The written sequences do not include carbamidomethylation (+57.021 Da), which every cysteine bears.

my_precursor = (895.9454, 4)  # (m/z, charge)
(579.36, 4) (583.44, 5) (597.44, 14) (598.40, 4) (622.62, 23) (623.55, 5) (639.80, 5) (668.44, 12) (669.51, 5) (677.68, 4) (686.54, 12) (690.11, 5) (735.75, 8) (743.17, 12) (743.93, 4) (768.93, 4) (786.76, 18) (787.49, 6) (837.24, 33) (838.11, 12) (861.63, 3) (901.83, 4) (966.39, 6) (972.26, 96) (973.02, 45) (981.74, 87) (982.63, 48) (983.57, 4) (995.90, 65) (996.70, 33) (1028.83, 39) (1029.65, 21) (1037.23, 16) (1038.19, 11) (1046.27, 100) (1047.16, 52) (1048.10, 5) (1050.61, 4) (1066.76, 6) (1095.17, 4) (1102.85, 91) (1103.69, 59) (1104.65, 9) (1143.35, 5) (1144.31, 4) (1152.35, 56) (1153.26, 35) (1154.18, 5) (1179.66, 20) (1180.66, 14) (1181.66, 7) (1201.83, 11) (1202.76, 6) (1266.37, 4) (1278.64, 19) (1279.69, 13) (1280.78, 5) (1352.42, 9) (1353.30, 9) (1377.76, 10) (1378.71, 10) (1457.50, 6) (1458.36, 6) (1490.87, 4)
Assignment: APESLVAPLGDEVVLECETSLQPERFEWSHR 99%
Modified residues: only the fixed ones | Formula: C157H242N42O52S | Monoisotopic mass: 3579.7304 Da | Error: +6.2 ppm | Matched intensity: 64% | Bonds covered: 15 of 30 | Protein: Interference hedgehog (ihog, Q9VM64) | Residues the ladder does not order: A1-L5, P8-L9, G10-D11, C17-E18, P23-R31
Ion assignments:
* 1046.27 = y16++
* 972.26 = y24+++
* 1102.85 = y17++
* 981.74 = y15++
* 995.90 = y25+++
* 1152.35 = y18++
* 1028.83 = y26+++
* 837.24 = y13++
* 622.62 = y9++
* 1179.66 = b12
* 1278.64 = b13
* 786.76 = y12++
* 1037.23 = y16-H2O++
* 1180.66 = b12 13C
* 597.44 = b6
* 1279.69 = b13 13C
* 743.17 = y11++
* 686.54 = y10++
* 668.44 = b7
* 1201.83 = y19++
* 1378.71 = b14 13C
* 1377.76 = b14
* 1352.42 = y22++
* 1457.50 = y24++
* 669.51 = b7 13C
* 1266.37 = y20++
* 1490.87 = b15
* 579.36 = b6-H2O
* 1050.61 = b11
* 598.40 = b6 13C

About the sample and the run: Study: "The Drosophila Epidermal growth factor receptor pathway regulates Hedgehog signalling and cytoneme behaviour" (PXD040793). Sample species: Drosophila melanogaster. The sample: material: whole larvae; genotype: act-Gal4, Gal80ts > UAS-Ihog-RFP; treatment: RFP-Trap pull-down of Ihog-RFP; time: 18 h transgene expression; extract: RFP-Trap immunoprecipitate. The enzyme used for digestion was trypsin. Acquisition details: instrument LTQ Orbitrap Velos, fragmentation CID. Fragments were measured at unit resolution, so match them within 0.5 m/z.